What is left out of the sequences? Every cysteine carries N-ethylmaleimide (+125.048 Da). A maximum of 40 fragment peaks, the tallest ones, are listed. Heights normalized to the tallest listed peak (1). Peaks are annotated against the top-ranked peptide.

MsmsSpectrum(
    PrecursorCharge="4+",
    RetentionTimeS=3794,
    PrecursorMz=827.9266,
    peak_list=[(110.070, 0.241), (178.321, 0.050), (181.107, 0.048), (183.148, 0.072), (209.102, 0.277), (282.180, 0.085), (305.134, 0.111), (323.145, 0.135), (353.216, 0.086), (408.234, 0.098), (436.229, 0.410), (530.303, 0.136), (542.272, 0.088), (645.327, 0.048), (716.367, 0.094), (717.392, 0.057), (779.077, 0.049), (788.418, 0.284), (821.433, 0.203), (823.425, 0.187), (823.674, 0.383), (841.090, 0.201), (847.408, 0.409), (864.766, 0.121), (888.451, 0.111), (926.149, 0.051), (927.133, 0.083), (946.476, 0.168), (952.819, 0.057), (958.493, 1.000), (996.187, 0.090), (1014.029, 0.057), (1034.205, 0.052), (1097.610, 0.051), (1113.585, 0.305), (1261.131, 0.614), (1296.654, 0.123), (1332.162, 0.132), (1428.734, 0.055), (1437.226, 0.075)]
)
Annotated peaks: 110.07: immonium H, 181.11: a(2), 209.10: b(2), 282.18: internal-PLA, 305.13: b(3)-18, 323.15: b(3), 353.22: internal-PLAA, 408.23: a(4), 436.23: b(4), 530.30: y(5), 542.27: y(10)^2, 645.33: y(6), 716.37: y(7), 717.39: b(7), 788.42: b(24)^3, 821.43: b(25)^3, 823.43: precursor-18^4, 823.67: precursor-17^4, 841.09: y(25)^3, 847.41: y(8), 864.77: y(26)^3, 888.45: y(27)^3, 926.15: y(28)^3, 927.13: b(28)^3, 946.48: y(9), 958.49: y(29)^3, 996.19: y(30)^3, 1034.21: y(31)^3, 1113.59: b(23)^2, 1261.13: y(25)^2, 1296.65: y(26)^2, 1332.16: y(27)^2, 1428.73: y(29)-17^2, 1437.23: y(29)^2
Best candidate: HANLPLAAPSANLSTRPSPTSAAHVMADLGQGR 90%
Molecular formula: C140H230N46O45S; Mass error: -2.1 ppm; Matched intensity: 95%; Precursor neutral mass: 3307.677 Da

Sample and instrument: Organisms in this study: Yarrowia lipolytica and Rhodotorula toruloides. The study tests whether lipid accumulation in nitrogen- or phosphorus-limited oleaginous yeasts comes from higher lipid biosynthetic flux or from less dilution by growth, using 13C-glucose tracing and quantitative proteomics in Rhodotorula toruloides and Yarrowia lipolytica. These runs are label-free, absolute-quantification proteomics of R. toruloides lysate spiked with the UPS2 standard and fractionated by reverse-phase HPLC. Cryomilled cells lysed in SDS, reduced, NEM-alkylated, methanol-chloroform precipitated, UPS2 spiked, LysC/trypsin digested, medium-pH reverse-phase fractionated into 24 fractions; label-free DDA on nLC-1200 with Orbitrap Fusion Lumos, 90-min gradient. The sample: strain: IFO0880; material: cells; method: label-free data-dependent acquisition, Orbitrap Fusion Lumos. Cleaved with trypsin. Acquired with HCD fragmentation.